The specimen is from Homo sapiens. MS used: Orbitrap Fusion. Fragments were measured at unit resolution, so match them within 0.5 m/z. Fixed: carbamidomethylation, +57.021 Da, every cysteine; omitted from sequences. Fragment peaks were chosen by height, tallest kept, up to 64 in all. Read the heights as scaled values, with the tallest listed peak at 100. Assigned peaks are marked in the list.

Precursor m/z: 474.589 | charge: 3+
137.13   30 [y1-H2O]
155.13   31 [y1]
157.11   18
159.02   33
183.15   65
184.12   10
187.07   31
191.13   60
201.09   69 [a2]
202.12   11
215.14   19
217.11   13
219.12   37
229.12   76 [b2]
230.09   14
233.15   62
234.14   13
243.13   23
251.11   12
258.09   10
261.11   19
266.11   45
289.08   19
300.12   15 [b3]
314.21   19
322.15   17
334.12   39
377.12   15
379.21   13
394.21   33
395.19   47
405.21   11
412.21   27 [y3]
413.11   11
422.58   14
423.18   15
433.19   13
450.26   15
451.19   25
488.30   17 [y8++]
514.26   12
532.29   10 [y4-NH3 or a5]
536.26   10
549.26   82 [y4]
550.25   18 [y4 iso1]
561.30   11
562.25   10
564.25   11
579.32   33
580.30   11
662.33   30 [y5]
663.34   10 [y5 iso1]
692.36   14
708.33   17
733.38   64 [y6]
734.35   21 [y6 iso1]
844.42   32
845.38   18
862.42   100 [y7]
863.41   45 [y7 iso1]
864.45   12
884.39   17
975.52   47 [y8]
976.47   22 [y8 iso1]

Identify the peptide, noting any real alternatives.
- LDAFIEALHQEK[Label:13C(6)15N(2)] (99%)